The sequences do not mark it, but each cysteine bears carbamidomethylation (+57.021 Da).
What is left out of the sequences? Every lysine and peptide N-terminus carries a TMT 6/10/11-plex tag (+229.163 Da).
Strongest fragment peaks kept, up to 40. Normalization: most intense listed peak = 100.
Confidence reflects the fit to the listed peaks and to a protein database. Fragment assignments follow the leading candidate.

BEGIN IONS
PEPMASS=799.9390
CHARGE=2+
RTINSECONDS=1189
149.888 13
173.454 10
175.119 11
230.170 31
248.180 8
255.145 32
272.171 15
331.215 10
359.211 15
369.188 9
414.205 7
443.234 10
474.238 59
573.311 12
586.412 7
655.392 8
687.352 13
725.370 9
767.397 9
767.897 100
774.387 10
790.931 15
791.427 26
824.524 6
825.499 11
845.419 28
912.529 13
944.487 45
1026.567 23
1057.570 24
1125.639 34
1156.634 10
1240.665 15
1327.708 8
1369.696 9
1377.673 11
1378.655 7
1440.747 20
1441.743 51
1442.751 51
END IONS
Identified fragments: 175.119 [y1+], 272.171 [y2+], 443.234 [y4+], 655.392 [y6+], 825.499 [y8+], 912.529 [y9+], 1026.567 [y10+], 1125.639 [y11+], 1240.665 [y12+], 359.211 [b1+], 474.238 [b2+], 573.311 [b3+], 687.352 [b4+], 774.387 [b5+], 845.419 [b6+], 944.487 [b7+], 1057.570 [b8+], 1156.634 [b9+], 1327.708 [b11+], 255.145 [y2-NH3+], 369.188 [y3-NH3+], 331.215 [a1+], 790.931 [prec-H2O++], 791.427 [prec-NH3++], 230.170 [tag ion]
Putative peptide: EDVNSAVIVGNPR (confidence 99%)
Mods: only the fixed ones
Matched intensity: 61%
Residues whose order the peaks leave open: G10-N11

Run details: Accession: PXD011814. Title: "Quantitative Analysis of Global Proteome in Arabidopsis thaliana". The sample was taken from Arabidopsis thaliana. Experimental condition: material: seedling. The protein sample was treated with trypsin for digestion. Which instrument and fragmentation? Q Exactive and HCD.